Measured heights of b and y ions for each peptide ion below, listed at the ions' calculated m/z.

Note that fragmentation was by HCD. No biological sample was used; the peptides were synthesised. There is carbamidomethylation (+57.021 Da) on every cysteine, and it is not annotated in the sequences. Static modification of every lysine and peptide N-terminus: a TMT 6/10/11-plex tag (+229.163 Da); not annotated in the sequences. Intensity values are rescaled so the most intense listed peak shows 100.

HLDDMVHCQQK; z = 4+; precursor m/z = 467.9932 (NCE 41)
184.1182 ... 20 <b1++>
240.6602 ... 3 <b2++>
298.1737 ... 20 <b3++>
355.6872 ... 56 <b4++>
367.2291 ... 100 <b1>
376.2757 ... 52 <y1>
421.2074 ... 4 <b5++>
465.2449 ... 14 <y5++>
480.3132 ... 9 <b2>
504.3343 ... 33 <y2>
595.3401 ... 9 <b3>
632.3929 ... 18 <y3>
710.3671 ... 53 <b4>
792.4235 ... 32 <y4>
841.4075 ... 26 <b5>
929.4824 ... 7 <y5>
940.4760 ... 15 <b6>

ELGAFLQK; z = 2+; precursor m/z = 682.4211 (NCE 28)
359.2128 ... 100 <b1>
376.2757 ... 69 <y1>
472.2969 ... 48 <b2>
503.3184 ... 3 <y7++>
504.3343 ... 50 <y2>
529.3184 ... 34 <b3>
600.3555 ... 57 <b4>
617.4184 ... 37 <y3>
747.4238 ... 61 <b5>
764.4868 ... 42 <y4>
835.5239 ... 19 <y5>
860.5079 ... 42 <b6>
892.5453 ... 64 <y6>
988.5665 ... 37 <b7>
1005.6295 ... 63 <y7>

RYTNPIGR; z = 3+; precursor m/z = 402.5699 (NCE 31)
175.1190 ... 100 <y1>
193.6393 ... 3 <b1++>
221.6423 ... 15 <y4++>
232.1404 ... 20 <y2>
345.2245 ... 15 <y3>
382.7163 ... 29 <b4++>
431.2426 ... 10 <b5++>
442.2773 ... 49 <y4>
487.7847 ... 9 <b6++>
516.2954 ... 10 <b7++>
556.3202 ... 10 <y5>
650.3823 ... 7 <b3>
657.3679 ... 5 <y6>
764.4252 ... 5 <b4>
820.4312 ... 5 <y7>

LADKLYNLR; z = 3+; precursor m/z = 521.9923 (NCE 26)
175.1190 ... 28 <y1>
288.2030 ... 4 <y2>
343.2543 ... 10 <b1>
414.2914 ... 3 <b2>
443.7917 ... 13 <b4++>
500.3338 ... 38 <b5++>
518.3292 ... 100 <y6++>
529.3184 ... 49 <b3>
565.3093 ... 4 <y4>
575.8427 ... 7 <y7++>
581.8654 ... 27 <b6++>
611.3613 ... 29 <y8++>
638.8869 ... 68 <b7++>
695.4290 ... 55 <b8++>

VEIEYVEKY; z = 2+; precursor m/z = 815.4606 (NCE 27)
329.2386 ... 58 <b1>
458.2812 ... 68 <b2>
539.3391 ... 46 <y2>
571.3653 ... 36 <b3>
668.3817 ... 34 <y3>
700.4079 ... 58 <b4>
724.9237 ... 100 <b8++>
767.4501 ... 27 <y4>
863.4712 ... 32 <b5>
930.5134 ... 42 <y5>
962.5396 ... 28 <b6>
1059.5560 ... 38 <y6>
1091.5822 ... 30 <b7>
1172.6400 ... 32 <y7>
1301.6826 ... 48 <y8>